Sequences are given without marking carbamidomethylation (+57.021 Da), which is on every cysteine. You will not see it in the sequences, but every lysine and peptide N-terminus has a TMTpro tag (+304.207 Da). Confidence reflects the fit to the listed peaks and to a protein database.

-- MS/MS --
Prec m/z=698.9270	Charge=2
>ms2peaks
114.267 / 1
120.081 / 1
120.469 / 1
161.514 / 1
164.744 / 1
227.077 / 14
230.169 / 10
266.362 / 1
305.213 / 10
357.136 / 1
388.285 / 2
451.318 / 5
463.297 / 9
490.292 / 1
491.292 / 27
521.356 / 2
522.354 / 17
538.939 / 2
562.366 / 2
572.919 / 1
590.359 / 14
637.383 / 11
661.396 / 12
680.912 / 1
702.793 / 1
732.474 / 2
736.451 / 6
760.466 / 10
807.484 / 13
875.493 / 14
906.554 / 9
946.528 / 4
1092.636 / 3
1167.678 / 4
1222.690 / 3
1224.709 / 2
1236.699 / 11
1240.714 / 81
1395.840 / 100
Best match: WVAVDAK
Probability correct: 99%
Mods: only the fixed ones
Theoretical neutral mass: 1395.8371 Da
Error: +1.7 ppm
Share of listed intensity explained: 40%
Bond coverage: 6 of 6
Measured neutral mass: 1395.839 Da
Residues whose order the peaks leave open: none
Ion assignments: [(451.32, "y1+"), (522.35, "y2+"), (637.38, "y3+"), (736.45, "y4+"), (807.48, "y5+"), (906.55, "y6+"), (491.29, "b1+"), (590.36, "b2+"), (661.40, "b3+"), (760.47, "b4+"), (875.49, "b5+"), (946.53, "b6+"), (463.30, "a1+"), (562.37, "a2+"), (732.47, "a4+"), (305.21, "cleaved tag")]

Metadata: Digest: trypsin. The instrument in this experiment was Orbitrap Exploris 480. Multiply charged fragments may be listed at their singly charged m/z, since the data were charge-deconvoluted.